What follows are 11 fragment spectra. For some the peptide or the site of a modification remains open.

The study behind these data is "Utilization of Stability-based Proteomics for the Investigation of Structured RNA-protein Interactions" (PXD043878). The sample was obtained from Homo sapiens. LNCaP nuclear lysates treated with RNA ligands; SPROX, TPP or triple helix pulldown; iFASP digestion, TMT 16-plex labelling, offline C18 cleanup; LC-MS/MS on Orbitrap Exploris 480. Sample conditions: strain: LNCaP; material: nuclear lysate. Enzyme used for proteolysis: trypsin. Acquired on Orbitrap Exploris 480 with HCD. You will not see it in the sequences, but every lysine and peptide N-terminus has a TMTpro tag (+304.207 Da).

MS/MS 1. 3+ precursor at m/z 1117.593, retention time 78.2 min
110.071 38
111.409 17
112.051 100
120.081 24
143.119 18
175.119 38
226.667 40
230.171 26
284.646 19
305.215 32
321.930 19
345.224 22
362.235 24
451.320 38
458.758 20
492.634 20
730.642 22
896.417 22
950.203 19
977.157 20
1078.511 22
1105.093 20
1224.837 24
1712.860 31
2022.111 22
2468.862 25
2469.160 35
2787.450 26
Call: no confident match

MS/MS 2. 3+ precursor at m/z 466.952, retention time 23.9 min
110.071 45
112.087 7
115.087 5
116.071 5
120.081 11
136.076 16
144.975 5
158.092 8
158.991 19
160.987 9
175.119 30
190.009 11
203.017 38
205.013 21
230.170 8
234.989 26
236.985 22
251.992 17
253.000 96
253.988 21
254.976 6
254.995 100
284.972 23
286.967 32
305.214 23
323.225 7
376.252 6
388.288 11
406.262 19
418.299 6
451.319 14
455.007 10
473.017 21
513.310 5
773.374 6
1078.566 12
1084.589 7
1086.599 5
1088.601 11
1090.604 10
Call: no confident match

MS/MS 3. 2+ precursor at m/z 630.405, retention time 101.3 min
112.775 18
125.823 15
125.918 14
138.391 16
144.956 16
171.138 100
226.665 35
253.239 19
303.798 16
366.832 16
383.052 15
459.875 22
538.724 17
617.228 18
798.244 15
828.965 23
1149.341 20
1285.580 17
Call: no confident match

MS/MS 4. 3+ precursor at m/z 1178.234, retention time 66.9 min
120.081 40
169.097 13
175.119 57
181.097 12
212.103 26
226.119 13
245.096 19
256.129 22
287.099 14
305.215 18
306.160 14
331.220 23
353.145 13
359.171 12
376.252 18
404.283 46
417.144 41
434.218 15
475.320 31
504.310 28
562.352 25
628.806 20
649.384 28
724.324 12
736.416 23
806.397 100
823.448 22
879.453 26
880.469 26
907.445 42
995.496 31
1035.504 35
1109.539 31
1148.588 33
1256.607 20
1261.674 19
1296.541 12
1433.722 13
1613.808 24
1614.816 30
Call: no peptide assigned

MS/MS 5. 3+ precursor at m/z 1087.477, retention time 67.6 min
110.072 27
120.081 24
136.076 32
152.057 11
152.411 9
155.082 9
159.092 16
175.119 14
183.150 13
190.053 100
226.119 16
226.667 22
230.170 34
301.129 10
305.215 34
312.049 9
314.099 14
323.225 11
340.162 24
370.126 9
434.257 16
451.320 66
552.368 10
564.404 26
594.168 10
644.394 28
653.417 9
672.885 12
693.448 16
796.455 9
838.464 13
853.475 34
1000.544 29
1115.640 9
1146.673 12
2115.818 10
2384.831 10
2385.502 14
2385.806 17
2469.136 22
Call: unassigned

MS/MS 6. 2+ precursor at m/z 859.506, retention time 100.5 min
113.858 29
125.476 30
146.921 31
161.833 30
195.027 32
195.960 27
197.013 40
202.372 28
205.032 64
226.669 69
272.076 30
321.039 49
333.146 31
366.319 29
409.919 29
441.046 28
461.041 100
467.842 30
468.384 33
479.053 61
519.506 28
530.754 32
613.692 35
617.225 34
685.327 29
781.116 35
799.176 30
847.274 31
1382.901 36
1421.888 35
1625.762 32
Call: not identified

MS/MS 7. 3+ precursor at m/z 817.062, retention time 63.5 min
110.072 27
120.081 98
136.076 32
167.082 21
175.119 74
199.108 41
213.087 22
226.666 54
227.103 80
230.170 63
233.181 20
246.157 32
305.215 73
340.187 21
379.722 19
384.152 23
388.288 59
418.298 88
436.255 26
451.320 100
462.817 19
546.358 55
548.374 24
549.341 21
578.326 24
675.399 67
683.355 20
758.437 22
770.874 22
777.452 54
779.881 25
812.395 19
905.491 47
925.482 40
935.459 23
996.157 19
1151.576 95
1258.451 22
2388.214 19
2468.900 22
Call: no peptide assigned

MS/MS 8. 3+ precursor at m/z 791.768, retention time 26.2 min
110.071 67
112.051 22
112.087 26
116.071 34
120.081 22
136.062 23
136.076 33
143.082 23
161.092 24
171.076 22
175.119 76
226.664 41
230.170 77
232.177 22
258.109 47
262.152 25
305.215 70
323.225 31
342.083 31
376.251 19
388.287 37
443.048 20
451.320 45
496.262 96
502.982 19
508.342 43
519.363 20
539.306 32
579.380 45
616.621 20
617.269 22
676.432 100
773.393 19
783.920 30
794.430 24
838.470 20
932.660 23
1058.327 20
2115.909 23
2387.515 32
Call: DSKGAGQEQGMPAGK
Probability: 0.90
Monoisotopic mass: 2372.2940 Da | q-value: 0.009 | Organism: Homo sapiens
Peak annotations: [(676.432, "y4"), (305.215, "tag ion"), (579.380, "y3"), (451.320, "y1"), (508.342, "y2"), (783.920, "b10++")]

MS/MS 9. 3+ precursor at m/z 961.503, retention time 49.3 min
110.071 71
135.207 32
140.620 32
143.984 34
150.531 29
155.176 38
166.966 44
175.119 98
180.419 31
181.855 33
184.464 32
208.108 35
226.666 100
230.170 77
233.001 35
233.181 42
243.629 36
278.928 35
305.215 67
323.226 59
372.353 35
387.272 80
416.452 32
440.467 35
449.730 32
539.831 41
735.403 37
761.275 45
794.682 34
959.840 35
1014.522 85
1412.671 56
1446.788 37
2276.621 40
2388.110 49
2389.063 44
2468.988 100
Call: EGMLM(ox)GVKPGEDASGPAEDLVR
Probability: 0.60
Peak annotations: [(175.119, "y1"), (1014.522, "y10"), (387.272, "y3"), (305.215, "tag ion"), (1412.671, "y14"), (735.403, "b4")]

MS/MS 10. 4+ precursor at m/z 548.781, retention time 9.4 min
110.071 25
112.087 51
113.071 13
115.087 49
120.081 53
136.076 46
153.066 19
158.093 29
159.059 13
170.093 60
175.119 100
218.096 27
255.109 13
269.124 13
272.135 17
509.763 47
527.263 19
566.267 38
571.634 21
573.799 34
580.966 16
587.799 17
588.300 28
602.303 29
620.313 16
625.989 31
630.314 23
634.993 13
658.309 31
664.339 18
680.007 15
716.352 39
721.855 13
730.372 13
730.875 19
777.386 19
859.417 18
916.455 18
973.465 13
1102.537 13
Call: none found

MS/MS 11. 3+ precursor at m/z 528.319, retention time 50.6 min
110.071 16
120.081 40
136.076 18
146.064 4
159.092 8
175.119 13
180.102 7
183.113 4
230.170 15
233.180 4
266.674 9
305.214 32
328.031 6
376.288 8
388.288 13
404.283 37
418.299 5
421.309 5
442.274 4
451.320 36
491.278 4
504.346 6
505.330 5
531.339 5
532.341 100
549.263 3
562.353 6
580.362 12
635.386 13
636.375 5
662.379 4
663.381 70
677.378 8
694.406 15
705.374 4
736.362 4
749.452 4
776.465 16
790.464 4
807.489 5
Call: VQMLLNEK
Probability: 0.98
Monoisotopic mass: 1581.9409 Da | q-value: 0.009 | Organism: Homo sapiens
Peak annotations: [(532.341, "b2"), (663.381, "b3"), (404.283, "b1"), (451.320, "y1"), (305.214, "tag ion"), (776.465, "b4"), (694.406, "y3"), (635.386, "a3"), (580.362, "y2"), (376.288, "a1"), (677.378, "y3-NH3"), (504.346, "a2"), (562.353, "y2-H2O"), (807.489, "y4"), (790.464, "y4-NH3")]